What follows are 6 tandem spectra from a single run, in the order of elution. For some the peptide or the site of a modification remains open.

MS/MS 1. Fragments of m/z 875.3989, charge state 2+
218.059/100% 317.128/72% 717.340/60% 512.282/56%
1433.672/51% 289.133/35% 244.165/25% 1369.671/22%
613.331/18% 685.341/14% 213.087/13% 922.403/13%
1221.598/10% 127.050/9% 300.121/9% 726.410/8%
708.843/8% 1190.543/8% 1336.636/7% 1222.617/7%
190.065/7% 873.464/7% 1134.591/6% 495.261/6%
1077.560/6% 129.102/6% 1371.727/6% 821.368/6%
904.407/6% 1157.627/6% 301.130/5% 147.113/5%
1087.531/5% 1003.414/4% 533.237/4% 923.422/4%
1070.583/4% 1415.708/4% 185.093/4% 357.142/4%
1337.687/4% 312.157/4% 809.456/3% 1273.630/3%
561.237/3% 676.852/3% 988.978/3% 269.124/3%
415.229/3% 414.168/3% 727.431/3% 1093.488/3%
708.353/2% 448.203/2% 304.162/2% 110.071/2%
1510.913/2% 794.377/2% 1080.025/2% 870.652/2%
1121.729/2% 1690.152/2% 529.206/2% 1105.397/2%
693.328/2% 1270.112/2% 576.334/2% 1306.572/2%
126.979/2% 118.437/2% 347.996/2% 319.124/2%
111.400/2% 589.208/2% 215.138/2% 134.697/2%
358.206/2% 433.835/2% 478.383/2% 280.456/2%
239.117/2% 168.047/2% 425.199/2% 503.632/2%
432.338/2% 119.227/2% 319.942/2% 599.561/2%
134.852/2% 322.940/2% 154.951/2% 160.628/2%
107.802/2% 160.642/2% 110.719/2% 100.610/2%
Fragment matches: 147.113 y1 +K; 244.165 y2 +P; 358.206 y3 +N; 415.229 y4 +G; 512.282 y5 +P; 613.331 y6 +T; 726.410 y7 +L; 1221.598 y12; 1336.636 y13 +D; 1433.672 y14 +P; 717.340 y14++; 218.059 b2 +C[+57.0215]G; 317.128 b3 +V; 529.206 b5 +PD; 129.102 y1-H2O; 495.261 y5-NH3; 809.456 y8-CH4SO; 1369.671 y14-CH4SO; 685.341 y14-CH4SO++; 190.065 a2; 289.133 a3; 185.093 internal PD-CO; 213.087 internal PD; 215.138 internal LT; 269.124 internal PGN; 300.121 internal PDS; 312.157 internal VPD; 357.142 internal PDSG
Leading candidate: C[+57.0215]GVPDSGGFM[+15.9949]LTPGNPK (99%)
Intensity explained: 71% | Species: Homo sapiens | Stretches of unproven order: C1-G2, S6-M10

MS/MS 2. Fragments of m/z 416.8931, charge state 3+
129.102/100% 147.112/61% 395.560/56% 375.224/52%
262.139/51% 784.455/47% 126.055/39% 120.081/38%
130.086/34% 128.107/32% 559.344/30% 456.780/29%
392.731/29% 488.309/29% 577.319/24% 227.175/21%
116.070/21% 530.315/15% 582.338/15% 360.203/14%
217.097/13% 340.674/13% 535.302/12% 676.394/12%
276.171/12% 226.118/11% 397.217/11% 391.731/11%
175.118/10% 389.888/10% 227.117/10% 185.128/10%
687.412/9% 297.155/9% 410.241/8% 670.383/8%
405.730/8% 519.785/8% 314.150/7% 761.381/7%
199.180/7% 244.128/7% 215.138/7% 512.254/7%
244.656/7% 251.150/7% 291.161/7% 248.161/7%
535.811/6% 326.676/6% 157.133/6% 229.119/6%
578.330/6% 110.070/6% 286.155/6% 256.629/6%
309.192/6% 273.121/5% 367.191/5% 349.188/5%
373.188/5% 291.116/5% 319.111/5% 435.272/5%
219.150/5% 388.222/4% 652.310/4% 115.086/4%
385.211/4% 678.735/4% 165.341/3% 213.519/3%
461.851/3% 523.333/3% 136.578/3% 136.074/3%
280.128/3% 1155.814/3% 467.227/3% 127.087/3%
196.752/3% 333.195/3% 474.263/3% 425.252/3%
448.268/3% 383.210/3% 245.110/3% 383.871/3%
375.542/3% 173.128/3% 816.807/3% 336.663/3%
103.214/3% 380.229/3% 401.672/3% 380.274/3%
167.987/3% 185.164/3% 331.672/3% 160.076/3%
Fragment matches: 147.112 y1 +K; 262.139 y2 +D; 375.224 y3 +L; 488.309 y4 +L; 244.656 y4++; 559.344 y5 +A; 784.455 y7 +PQ; 392.731 y7++; 456.780 y8++ +K; 530.315 y9++ +F; 129.102 y1-H2O; 130.086 y1-NH3; 244.128 y2-H2O; 245.110 y2-NH3; 670.383 y6-NH3; 448.268 y8-NH3++; 319.111 b2-H2O; 273.121 b4-NH3++; 336.663 b5-H2O++; 395.560 precursor-CH4SO+++; 297.155 internal PQA; 410.241 internal PQAL; 425.252 internal KPQA; 120.081 immonium F
Leading candidate: [+42.0106]-M[+15.9949]FKPQALLDK (99%)
Intensity explained: 53% | Species: Homo sapiens | Stretches of unproven order: P4-Q5

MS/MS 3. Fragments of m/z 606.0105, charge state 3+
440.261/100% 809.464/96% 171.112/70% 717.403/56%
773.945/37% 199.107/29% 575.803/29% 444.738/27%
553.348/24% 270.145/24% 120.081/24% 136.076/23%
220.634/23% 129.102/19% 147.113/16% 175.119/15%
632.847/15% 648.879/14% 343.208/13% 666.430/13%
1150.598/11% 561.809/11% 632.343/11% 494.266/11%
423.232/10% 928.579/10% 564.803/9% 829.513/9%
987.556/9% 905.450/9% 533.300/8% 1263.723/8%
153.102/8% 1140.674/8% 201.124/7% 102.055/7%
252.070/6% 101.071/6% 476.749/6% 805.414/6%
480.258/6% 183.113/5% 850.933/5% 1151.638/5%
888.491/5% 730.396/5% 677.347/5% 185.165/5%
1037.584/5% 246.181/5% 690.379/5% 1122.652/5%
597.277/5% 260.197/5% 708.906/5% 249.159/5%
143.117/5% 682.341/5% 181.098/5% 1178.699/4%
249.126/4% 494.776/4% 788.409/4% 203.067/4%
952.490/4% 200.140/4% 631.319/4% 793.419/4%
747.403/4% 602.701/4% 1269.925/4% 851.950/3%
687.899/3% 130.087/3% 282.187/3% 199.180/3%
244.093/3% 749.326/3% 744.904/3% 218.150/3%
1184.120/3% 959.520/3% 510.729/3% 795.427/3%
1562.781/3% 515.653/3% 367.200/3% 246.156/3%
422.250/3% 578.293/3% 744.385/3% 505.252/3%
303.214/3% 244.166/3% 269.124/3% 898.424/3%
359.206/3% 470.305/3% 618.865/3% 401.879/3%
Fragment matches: 175.119 y1 +R; 246.156 y2 +A; 343.208 y3 +P; 440.261 y4 +P; 220.634 y4++; 553.348 y5 +L; 666.430 y6 +L; 648.879 y11++; 717.403 y12++ +H; 773.945 y13++ +L; 809.464 y14++ +A; 199.107 b2 +[+42.0106]-GV; 270.145 b3 +A; 444.738 b8++; 494.266 b9++ +V; 1150.598 b10 +Y; 575.803 b10++; 632.343 b11++ +L; 422.250 y4-H2O; 423.232 y4-NH3; 181.098 b2-H2O; 171.112 a2; 136.076 immonium Y; 632.847 b11++ isotope
Leading candidate: [+42.0106]-GVALHRPDVYLLPPAR (99%)
Intensity explained: 62% | Stretches of unproven order: G1-V2, R6-D8

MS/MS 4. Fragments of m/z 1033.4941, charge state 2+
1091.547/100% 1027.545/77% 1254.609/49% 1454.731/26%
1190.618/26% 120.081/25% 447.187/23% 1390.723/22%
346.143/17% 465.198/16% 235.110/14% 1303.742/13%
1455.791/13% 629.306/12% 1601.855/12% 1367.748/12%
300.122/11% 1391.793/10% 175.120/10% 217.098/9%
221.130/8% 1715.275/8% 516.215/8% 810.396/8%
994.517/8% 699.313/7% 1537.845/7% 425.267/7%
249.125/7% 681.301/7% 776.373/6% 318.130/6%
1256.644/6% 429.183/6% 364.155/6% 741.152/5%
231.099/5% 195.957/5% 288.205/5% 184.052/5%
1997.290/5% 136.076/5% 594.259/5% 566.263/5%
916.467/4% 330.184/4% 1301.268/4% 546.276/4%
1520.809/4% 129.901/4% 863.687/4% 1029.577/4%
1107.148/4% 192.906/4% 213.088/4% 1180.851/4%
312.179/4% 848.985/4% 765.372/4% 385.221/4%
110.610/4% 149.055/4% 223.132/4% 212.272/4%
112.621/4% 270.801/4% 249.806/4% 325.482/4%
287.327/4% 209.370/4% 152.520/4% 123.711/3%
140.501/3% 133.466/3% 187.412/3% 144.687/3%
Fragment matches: 175.120 y1 +R; 288.205 y2 +L; 425.267 y3 +H; 1091.547 y8; 546.276 y8++; 1254.609 y9 +Y; 1454.731 y11 +SL; 235.110 b2 +FS; 364.155 b3 +E; 465.198 b4 +T; 1027.545 y8-CH4SO; 1190.618 y9-CH4SO; 217.098 b2-H2O; 346.143 b3-H2O; 447.187 b4-H2O; 594.259 b5-H2O; 681.301 b6-H2O; 213.088 internal ET-H2O; 221.130 internal TF-CO; 231.099 internal ET; 249.125 internal TF; 300.122 internal SET-H2O; 318.130 internal SET; 120.081 immonium F; 136.076 immonium Y
Leading candidate: FSETFSLYPQFM[+15.9949]FHLR (99%)
Intensity explained: 61% | Species: Homo sapiens | Stretches of unproven order: F1-S2, S6-L7, P9-F13

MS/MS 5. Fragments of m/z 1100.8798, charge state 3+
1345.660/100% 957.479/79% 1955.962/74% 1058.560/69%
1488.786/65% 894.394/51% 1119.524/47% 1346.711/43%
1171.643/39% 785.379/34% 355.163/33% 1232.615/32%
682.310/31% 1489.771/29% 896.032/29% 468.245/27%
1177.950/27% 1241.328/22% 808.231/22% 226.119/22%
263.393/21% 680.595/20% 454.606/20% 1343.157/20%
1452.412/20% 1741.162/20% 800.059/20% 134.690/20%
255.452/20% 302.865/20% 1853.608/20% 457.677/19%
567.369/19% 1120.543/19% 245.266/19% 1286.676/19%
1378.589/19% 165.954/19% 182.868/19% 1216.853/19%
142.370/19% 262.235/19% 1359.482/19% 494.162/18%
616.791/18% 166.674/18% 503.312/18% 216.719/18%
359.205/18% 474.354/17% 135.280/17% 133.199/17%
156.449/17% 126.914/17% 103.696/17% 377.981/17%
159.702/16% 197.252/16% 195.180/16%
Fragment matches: 359.205 y3 +SPR; 957.479 y8; 1955.962 y17; 682.310 b5; 894.394 b7 +PD; 616.791 b10++ +PQL; 1345.660 b11 +I; 355.163 internal PEQ; 468.245 internal IPEQ
Leading candidate: [+42.0106]-M[+15.9949]QHLNPDPQLIPEQITTDITPEC[+57.0215]LVSPR (60%)

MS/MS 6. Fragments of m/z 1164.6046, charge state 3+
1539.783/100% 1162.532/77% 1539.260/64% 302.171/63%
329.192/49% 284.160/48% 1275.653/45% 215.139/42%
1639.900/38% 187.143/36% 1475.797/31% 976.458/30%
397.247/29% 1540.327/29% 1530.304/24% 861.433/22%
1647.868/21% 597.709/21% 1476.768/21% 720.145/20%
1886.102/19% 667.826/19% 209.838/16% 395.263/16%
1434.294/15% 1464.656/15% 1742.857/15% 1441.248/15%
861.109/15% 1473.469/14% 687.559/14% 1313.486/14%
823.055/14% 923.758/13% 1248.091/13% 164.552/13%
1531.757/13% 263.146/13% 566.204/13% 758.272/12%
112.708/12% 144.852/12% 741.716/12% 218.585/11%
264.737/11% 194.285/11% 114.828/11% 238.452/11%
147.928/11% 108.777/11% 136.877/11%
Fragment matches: 329.192 y3 +PGR; 861.433 y8; 976.458 y9 +D; 1162.532 y10 +W; 1539.260 y29++; 215.139 b2 +TL; 302.171 b3 +S; 284.160 b3-H2O; 397.247 b4-H2O; 187.143 a2; 395.263 internal PVVV
Leading candidate: TLSLPVVVIVHGSQDNNATATVLWDNAFAEPGR (60%)

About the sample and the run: The biological material was derived from Homo sapiens. Protease for the digest: trypsin. The technique used to fragment the peptides was HCD.